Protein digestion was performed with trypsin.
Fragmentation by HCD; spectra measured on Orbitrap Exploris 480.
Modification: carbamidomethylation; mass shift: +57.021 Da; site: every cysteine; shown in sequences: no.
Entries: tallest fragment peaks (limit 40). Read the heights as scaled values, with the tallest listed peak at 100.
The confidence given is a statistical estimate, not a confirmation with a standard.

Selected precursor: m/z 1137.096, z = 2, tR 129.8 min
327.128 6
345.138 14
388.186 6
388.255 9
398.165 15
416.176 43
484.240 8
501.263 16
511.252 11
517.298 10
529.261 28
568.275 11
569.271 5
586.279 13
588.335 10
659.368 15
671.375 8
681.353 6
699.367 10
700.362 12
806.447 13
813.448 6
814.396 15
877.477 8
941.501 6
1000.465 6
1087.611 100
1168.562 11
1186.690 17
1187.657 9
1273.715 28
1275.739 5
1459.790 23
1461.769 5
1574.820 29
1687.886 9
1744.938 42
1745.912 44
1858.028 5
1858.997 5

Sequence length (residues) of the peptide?
The peptide has 22 residues.

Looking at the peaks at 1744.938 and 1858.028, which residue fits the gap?
It works out to 113.090, which fits leucine or isoleucine (L/I) (residue mass 113.084).

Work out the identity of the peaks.
327.13: b4-H2O; 345.14: b4; 388.26: y3; 398.17: b5-H2O; 416.18: b5; 501.26: a6; 511.25: b6-H2O; 517.30: y4; 529.26: b6; 568.28: b7-H2O; 586.28: b7; 588.34: y5; 659.37: y6; 671.38: a8; 681.35: b8-H2O; 699.37: b8; 806.45: y7; 814.40: b9; 877.48: y8; 1000.47: b10; 1087.61: y10; 1168.56: b12-H2O; 1186.69: y11; 1273.72: y12; 1459.79: y13; 1574.82: y14; 1687.89: y15; 1744.94: y16; 1858.03: y17

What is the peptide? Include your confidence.
1) TGADAIGLDWSVPLAFAAELQK, confident, 99%

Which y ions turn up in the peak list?
y3, y4, y5, y6, y7, y8, y10, y11, y12, y13, y14, y15, y16 and y17.

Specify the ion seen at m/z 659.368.
m/z 659.368: y6, the last 6 residues (AAELQK), charge 1+.

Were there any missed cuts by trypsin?
There are none.

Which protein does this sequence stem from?
Uroporphyrinogen decarboxylase (hemE, Q1MA15, Rhizobium johnstonii), residues 258 to 279; the same sequence is also encoded elsewhere (other genes: 1).